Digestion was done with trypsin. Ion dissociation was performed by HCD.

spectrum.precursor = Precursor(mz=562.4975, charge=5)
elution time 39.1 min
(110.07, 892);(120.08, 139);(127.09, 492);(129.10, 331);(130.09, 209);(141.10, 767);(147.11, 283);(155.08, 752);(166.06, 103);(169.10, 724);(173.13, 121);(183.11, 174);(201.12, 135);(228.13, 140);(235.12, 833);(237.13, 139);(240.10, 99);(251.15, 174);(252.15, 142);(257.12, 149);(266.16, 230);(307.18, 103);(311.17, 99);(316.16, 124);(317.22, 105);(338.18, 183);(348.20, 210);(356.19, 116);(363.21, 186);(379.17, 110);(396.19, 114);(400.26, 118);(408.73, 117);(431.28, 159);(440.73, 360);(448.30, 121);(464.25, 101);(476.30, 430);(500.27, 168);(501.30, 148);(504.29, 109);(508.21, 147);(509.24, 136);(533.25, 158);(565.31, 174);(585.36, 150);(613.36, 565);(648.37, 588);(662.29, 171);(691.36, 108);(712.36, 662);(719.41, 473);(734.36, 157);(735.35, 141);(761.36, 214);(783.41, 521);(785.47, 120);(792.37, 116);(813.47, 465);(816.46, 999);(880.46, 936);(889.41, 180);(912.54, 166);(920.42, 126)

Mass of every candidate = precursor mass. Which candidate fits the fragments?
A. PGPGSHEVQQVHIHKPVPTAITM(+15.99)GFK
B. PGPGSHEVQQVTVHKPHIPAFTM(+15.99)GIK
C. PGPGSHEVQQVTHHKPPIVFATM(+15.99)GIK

Answer: B (PGPGSHEVQQVTVHKPHIPAFTM(+15.99)GIK).

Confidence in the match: 0.99
Interpreted peaks: y8-CH4SO+ (816.46) | y8+ (880.46) | imm(H) (110.07) | b2+ (155.08) | y6-CH4SO+ (648.37) | y7+ (783.41) | a2+ (127.09) | y7-CH4SO+ (719.41) | int. KPHI (476.30) | y8++ (440.73) | y1-H2O+ (129.10) | y1+ (147.11) | b8+ (761.36) | int. PHI (348.20) | y1-NH3+ (130.09) | int. HKP (363.21) | int. TVH (338.18) | b9+ (889.41) | y5+ (565.31) | b7+ (662.29) | b6+ (533.25) | y5-CH4SO+ (501.30) | int. PGSHE (508.21) | imm(F) (120.08) | b10++ (509.24) | int. PAF (316.16) | y4-CH4SO+ (400.26) | y8-CH4SO++ (408.73) | int. VQQ (356.19) | b5+ (396.19) | int. PGSH (379.17) | y3+ (317.22) | y4+ (464.25)